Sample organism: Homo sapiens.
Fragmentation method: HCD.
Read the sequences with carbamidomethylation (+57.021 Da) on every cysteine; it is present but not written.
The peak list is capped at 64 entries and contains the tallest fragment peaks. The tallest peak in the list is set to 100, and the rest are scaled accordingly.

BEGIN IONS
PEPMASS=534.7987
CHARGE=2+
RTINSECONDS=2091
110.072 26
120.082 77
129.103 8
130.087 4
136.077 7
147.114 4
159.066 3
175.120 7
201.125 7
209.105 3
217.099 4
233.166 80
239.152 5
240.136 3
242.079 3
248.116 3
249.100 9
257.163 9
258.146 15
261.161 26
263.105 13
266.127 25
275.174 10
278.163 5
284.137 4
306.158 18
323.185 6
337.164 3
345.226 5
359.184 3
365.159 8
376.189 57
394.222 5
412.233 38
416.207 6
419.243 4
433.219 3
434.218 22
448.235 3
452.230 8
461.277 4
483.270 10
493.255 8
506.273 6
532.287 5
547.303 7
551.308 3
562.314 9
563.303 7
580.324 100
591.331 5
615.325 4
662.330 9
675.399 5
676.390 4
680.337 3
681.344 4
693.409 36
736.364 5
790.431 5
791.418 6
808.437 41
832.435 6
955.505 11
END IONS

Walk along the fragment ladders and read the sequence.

The precursor is at m/z 534.7987, its charge is 2+, and its neutral mass is 1067.583 Da.

y ions: C-terminus first, starting mass water plus a proton (19.018):
y1 147.114: +128.096 = K
y2 275.174: +128.060 = Q
y3 412.233: +137.059 = H
y4 483.270: +71.037 = A
y5 580.324: +97.054 = P
y6 693.409: +113.085 = L/I
y7 808.437: +115.028 = D
y8 955.505: +147.068 = F
Last y ion to whole peptide (MH+): 113.09 = L/I

b ladder as read from the N-terminus, with a proton (1.007) as the base:
b2 261.161: +260.154 = maybe F + L/I; order not shown
b3 376.189: +115.028 = D

IFDLPAHQK is the matched peptide, and its calculated mass is 1067.576 Da. The ladders do not distinguish L from I.

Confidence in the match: 99%
Peak identities: y1+ = 147.114, y2+ = 275.174, y3+ = 412.233, y4+ = 483.270, y5+ = 580.324, y6+ = 693.409, y7+ = 808.437, y8+ = 955.505, b2+ = 261.161, b3+ = 376.189, y1-H2O+ = 129.103, y1-NH3+ = 130.087, y2-H2O+ = 257.163, y2-NH3+ = 258.146, y3-H2O+ = 394.222, y5-NH3+ = 563.303, y7-H2O+ = 790.431, a2+ = 233.166, internal-AH = 209.105, internal-FD = 263.105, internal-HQ = 266.127, internal-PAH = 306.158, internal-AHQ = 337.164, internal-LPAH = 419.243, internal-PAHQ = 434.218, immonium H = 110.072, immonium F = 120.082